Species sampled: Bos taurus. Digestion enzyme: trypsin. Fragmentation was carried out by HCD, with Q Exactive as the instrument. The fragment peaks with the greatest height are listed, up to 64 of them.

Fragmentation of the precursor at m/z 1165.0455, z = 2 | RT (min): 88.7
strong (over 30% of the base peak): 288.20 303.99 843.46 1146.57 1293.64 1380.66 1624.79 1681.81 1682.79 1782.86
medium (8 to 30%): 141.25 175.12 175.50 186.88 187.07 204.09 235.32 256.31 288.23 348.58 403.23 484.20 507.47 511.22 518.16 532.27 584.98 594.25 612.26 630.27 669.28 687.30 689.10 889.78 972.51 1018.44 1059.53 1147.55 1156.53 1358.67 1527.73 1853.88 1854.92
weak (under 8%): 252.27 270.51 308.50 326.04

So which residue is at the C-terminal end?
It is arginine (R).

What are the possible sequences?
{"GESTTATGPFSFSSEPTLEDIR": 0.99}

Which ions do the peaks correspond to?
* 175.12 = y1
* 187.07 = b2
* 288.20 = y2
* 403.23 = y3
* 532.27 = y4
* 630.27 = b7-H2O
* 687.30 = b8-H2O
* 843.46 = y7
* 972.51 = y8
* 1018.44 = b11-H2O
* 1059.53 = y9
* 1146.57 = y10
* 1156.53 = parent-NH3²⁺
* 1293.64 = y11
* 1380.66 = y12
* 1527.73 = y13
* 1624.79 = y14
* 1681.81 = y15
* 1782.86 = y16
* 1853.88 = y17